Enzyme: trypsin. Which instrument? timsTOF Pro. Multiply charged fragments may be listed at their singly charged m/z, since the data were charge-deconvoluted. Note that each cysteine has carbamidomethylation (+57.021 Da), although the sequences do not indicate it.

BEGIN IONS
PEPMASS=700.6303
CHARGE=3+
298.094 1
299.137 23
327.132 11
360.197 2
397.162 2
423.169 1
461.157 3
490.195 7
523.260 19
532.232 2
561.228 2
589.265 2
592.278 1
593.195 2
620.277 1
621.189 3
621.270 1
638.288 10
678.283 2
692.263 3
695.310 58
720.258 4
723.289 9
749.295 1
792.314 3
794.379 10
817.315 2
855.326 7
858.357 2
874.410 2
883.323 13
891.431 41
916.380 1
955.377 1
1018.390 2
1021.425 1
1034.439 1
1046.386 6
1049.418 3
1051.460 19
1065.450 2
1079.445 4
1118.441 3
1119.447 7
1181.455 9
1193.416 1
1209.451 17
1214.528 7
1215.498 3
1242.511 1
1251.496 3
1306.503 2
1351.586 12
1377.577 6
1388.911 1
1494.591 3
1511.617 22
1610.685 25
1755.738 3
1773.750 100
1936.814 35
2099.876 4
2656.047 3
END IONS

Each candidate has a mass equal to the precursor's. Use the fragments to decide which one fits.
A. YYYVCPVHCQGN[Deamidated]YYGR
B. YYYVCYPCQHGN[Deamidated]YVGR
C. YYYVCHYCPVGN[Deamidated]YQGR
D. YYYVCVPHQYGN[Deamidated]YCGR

C: YYYVCHYCPVGN[Deamidated]YQGR.

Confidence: near certain, 99%
Identified fragments:
298.094	internal CH
299.137	a2
327.132	b2
360.197	y3
397.162	internal VCH
423.169	internal YVC
461.157	internal CHY
490.195	b3
523.260	y4
589.265	b4
621.189	internal CHYC
621.270	y5-NH3
638.288	y5
678.283	y6-NH3
695.310	y6
749.295	b5
794.379	y7
874.410	y8-NH3
891.431	y8
1021.425	a7
1034.439	y9-NH3
1049.418	b7
1051.460	y9
1181.455	a8
1209.451	b8
1214.528	y10
1306.503	b9
1351.586	y11
1494.591	y12-NH3
1511.617	y12
1610.685	y13
1773.750	y14
1936.814	y15
2099.876	prec